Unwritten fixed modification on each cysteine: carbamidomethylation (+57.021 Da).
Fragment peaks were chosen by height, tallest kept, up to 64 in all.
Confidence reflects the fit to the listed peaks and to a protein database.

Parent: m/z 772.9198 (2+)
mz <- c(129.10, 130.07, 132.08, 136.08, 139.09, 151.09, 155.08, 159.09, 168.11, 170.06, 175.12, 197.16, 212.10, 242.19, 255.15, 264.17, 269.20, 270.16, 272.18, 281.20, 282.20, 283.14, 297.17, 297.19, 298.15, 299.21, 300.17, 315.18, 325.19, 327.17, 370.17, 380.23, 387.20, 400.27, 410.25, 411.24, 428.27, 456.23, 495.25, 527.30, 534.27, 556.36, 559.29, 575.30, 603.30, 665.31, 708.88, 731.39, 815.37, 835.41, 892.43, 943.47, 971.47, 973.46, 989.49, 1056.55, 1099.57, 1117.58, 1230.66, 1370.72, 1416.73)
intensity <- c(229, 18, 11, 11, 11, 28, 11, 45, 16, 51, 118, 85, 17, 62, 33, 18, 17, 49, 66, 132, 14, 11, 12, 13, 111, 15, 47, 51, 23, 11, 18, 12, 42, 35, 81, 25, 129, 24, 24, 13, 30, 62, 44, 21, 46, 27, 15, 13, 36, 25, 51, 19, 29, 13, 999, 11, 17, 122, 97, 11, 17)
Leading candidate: KWLKPGGLMFPDR (99%)
Modified residues: none | Formula: C73H113N19O16S | Matched intensity: 74% | Source protein: Protein arginine N-methyltransferase 8 (PRMT8, Q9NR22) | Protein positions: 206-218 | Organism: Homo sapiens | Order not fixed by the main ion series: G7-L8, P11-D12
Peak assignments:
* 989.49 = y9
* 428.27 = b3
* 1117.58 = y10
* 175.12 = y1
* 298.15 = b2-17
* 1230.66 = y11
* 410.25 = b3-18
* 272.18 = int(WL-28)
* 556.36 = b4
* 242.19 = int(LK)
* 315.18 = b2
* 892.43 = y8
* 300.17 = int(WL)
* 603.30 = int(PGGLMF)
* 159.09 = imm. W
* 559.29 = y10^2
* 387.20 = y3
* 400.27 = a3
* 534.27 = y4
* 971.47 = y9-18
* 665.31 = y5
* 411.24 = b3-17
* 835.41 = y7
* 495.25 = y9^2
* 456.23 = int(PGGLM)
* 325.19 = int(PGGL)
* 370.17 = y3-17
* 212.10 = int(PGG)
* 1416.73 = y12
* 1099.57 = y10-18
* 708.88 = y12^2
* 297.17 = b2-18
* 155.08 = int(PG)
* 1370.72 = b12

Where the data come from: The sample analysed here came from Homo sapiens. The technique used to fragment the peptides was HCD.